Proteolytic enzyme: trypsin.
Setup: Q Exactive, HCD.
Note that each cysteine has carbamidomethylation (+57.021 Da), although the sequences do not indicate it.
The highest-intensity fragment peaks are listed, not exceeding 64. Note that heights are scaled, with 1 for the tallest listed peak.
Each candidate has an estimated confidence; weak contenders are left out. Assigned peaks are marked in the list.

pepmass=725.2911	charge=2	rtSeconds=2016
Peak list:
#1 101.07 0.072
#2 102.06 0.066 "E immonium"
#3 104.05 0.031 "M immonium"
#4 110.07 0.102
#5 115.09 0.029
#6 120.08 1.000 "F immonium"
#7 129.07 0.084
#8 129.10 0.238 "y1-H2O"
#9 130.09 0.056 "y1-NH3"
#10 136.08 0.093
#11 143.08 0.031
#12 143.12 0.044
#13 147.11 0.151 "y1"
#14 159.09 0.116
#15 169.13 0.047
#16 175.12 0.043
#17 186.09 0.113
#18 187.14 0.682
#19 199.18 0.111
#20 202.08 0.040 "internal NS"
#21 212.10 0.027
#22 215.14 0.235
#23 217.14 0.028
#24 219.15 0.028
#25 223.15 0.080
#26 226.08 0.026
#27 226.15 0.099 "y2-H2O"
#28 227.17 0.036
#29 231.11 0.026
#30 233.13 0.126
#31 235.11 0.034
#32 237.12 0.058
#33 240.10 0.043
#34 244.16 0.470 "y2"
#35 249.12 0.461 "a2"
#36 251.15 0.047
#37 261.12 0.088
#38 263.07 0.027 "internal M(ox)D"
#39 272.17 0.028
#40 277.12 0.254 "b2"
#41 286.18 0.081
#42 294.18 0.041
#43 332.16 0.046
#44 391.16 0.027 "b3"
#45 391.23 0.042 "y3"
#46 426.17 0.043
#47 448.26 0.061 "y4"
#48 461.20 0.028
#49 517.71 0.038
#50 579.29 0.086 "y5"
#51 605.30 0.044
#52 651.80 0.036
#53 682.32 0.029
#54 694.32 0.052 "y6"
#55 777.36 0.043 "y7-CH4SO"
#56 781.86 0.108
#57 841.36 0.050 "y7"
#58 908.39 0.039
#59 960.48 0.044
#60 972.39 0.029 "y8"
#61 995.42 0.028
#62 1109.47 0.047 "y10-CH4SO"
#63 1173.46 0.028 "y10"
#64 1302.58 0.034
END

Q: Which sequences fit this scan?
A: FENSMM(ox)DMGFPK
Certainty: 85%
Next best: FENSM(ox)MDMGFPK (prob. 5%)
These differ only in where the modification sits.

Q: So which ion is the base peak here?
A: The m/z 120.08 peak is F immonium, meaning the immonium ion of phenylalanine.